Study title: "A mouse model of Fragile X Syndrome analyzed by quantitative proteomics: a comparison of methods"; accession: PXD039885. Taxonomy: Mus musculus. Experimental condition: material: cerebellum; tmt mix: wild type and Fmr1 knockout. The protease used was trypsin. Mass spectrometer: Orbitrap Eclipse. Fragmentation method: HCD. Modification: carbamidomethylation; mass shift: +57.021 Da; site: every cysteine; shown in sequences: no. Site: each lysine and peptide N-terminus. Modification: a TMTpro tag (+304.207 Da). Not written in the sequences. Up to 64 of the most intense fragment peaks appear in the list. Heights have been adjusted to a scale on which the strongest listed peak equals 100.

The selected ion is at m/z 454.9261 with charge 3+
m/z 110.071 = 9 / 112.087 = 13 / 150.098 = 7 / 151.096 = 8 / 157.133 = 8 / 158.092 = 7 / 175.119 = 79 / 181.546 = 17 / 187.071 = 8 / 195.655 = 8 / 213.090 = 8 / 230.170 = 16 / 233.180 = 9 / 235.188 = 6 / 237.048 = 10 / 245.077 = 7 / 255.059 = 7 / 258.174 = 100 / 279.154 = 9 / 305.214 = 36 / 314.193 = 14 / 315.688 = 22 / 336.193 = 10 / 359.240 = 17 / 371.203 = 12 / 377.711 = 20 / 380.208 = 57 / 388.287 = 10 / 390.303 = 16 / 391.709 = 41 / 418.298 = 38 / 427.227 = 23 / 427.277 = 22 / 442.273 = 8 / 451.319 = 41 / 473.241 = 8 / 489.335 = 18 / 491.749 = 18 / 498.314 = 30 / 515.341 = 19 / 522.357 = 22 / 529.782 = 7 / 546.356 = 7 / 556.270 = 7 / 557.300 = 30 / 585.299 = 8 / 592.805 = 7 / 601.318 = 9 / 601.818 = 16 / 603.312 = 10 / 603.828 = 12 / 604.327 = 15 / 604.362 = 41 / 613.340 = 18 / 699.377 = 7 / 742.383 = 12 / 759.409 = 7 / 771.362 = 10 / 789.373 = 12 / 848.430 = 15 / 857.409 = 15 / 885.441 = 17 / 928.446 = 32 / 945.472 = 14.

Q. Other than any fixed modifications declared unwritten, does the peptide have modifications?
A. Modifications to report: none.

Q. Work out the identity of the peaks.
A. y1 +R 175.119, y4 +ALR 515.341, y4 2+ 258.174, y5 2+ +D 315.688, y6 +E 759.409, y6 2+ 380.208, y8 +AD 945.472, y8 2+ 473.241, b1 +I 418.298, b2 +A 489.335, b3 +D 604.362, b5 +ED 848.430, y1-NH3 158.092, y2-NH3 314.193, y3-NH3 427.277, y4-NH3 498.314, y5-NH3 613.340, y6-NH3 742.383, y6-H2O 2+ 371.203, y7-NH3 857.409, y8-NH3 928.446, a1 390.303, int(AD) 187.071, int(DE) 245.077, Imm-R-NH3 112.087, intact tag 305.214

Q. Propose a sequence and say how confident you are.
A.
1. IADEDALRR [very high]

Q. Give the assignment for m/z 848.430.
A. The peak at m/z 848.430 is the ion b5, which here means the first 5 residues (IADED), charge 1+.

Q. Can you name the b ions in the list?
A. b1, b2, b3 and b5.